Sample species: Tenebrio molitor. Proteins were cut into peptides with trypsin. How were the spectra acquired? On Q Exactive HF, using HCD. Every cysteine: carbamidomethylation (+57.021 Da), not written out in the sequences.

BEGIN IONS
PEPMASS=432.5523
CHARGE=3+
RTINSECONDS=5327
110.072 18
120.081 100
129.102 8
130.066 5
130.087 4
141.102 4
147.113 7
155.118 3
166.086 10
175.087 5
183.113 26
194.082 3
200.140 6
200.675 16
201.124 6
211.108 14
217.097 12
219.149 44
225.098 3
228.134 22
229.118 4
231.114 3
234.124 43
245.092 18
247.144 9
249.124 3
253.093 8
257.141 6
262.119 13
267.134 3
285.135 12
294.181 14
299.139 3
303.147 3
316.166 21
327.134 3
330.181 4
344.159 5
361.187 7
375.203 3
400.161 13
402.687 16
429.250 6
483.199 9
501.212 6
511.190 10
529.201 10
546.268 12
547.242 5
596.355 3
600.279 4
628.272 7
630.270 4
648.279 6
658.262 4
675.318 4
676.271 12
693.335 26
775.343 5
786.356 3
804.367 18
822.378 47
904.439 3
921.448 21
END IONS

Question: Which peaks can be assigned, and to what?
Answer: y1 (147.11) | y2 (294.18) | y4 (546.27) | y5 (693.34) | y6 (822.38) | y7 (921.45) | b2 (228.13) | b3 (375.20) | y1-18 (129.10) | y1-17 (130.09) | y6-18 (804.37) | y6-18(2+) (402.69) | b2-17 (211.11) | a2 (200.14) | internal-VE-28 (201.12) | internal-FV-28 (219.15) | internal-DH-28 (225.10) | internal-VE (229.12) | internal-NF-28 (234.12) | internal-FV (247.14) | internal-DH (253.09) | internal-HF-28 (257.14) | internal-NF (262.12) | internal-HF (285.14) | internal-NFV (361.19) | internal-FDH (400.16) | internal-EFDH (529.20) | imm H (110.07) | imm F (120.08)

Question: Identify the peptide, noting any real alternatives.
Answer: LNFVEFDHFK
How sure: 99%

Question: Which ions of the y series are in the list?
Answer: y1, y2, y4, y5, y6 and y7.